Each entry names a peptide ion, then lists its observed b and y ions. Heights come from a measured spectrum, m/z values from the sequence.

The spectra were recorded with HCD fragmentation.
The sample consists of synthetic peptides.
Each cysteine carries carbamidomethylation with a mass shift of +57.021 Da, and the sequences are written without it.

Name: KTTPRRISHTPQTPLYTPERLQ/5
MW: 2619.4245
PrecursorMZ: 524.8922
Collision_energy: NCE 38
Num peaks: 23
147.076 8 y(1)
260.160 3 y(2)
321.682 32 y(5)++
372.206 2 y(6)++
393.563 3 b(10)+++
416.262 10 y(3)
425.914 5 b(11)+++
468.600 13 b(12)+++
502.283 8 b(13)+++
534.634 7 b(14)+++
539.317 5 b(9)++
545.304 22 y(4)
558.806 3 y(9)++
572.329 4 b(15)+++
589.841 16 b(10)++
638.368 6 b(11)++
642.357 100 y(5)
702.397 20 b(12)++
743.405 12 y(6)
752.921 18 b(13)++
801.447 3 b(14)++
857.989 16 b(15)++
906.468 6 y(7)

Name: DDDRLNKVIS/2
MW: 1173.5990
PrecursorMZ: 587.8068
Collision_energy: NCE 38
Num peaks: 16
106.050 2 y(1)
219.134 30 y(2)
231.061 14 b(2)
346.088 3 b(3)
365.162 1 b(6)++
415.266 1 y(7)++
429.209 8 b(7)++
446.297 1 y(4)
472.780 3 y(8)++
478.743 74 b(8)++
502.189 19 b(4)
535.285 9 b(9)++
615.273 15 b(5)
729.316 53 b(6)
857.411 100 b(7)
956.480 23 b(8)

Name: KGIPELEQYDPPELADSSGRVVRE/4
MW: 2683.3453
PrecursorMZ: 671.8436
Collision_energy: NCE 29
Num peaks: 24
148.060 28 y(1)
186.124 2 b(2)
299.208 13 b(3)
384.219 2 b(7)++
445.246 6 y(8)++
472.248 13 y(13)+++
504.599 83 y(14)+++
525.303 6 b(5)
538.278 4 y(10)++
542.941 2 y(15)+++
587.293 3 b(10)++
594.820 7 y(11)++
597.295 3 y(16)+++
638.387 9 b(6)
659.341 9 y(12)++
707.868 47 y(13)++
756.394 100 y(14)++
767.430 11 b(7)
794.404 2 b(22)+++
805.409 3 b(14)++
813.908 9 y(15)++
895.488 16 b(8)
1058.552 4 b(9)
1173.579 13 b(10)

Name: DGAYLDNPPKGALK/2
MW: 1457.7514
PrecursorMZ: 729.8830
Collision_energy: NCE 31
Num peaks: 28
147.113 17 y(1)
173.056 24 b(2)
244.093 78 b(3)
260.197 6 y(2)
331.234 2 y(3)
355.732 2 y(7)++
388.255 11 y(4)
407.156 28 b(4)
412.753 4 y(8)++
470.267 3 y(9)++
516.350 3 y(5)
520.240 7 b(5)
526.809 10 y(10)++
608.340 15 y(11)++
613.403 18 y(6)
635.267 6 b(6)
643.859 3 y(12)++
672.370 6 y(13)++
710.456 100 y(7)
749.310 3 b(7)
824.499 37 y(8)
846.363 2 b(8)
939.526 47 y(9)
1052.610 30 y(10)
1128.532 2 b(11)
1199.569 4 b(12)
1215.673 8 y(11)
1312.653 2 b(13)

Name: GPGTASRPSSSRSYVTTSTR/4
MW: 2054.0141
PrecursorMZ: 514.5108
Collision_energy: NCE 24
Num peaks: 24
155.081 8 b(2)
175.119 1 y(1)
212.103 2 b(3)
232.627 1 y(4)++
313.151 2 b(4)
314.164 1 b(7)++
363.199 1 y(3)
384.188 1 b(5)
414.217 1 y(7)++
464.246 1 y(4)
476.907 1 y(13)+++
497.583 1 b(15)+++
528.941 1 y(14)+++
531.266 1 b(16)+++
557.952 9 y(15)+++
565.294 1 y(5)
571.289 1 b(12)++
581.631 25 y(16)+++
615.313 14 y(17)+++
622.815 1 y(11)++
634.321 100 y(18)+++
666.331 1 y(12)++
666.672 1 y(19)+++
714.857 2 y(13)++

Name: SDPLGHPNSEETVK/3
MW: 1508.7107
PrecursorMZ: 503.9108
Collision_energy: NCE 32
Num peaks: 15
147.113 22 y(1)
203.066 33 b(2)
246.181 8 y(2)
347.229 7 y(3)
352.672 2 b(7)++
452.225 59 y(8)++
476.271 3 y(4)
520.754 17 y(9)++
549.265 31 y(10)++
605.807 59 y(11)++
654.333 86 y(12)++
692.346 15 y(6)
806.389 16 y(7)
903.442 100 y(8)
1097.522 8 y(10)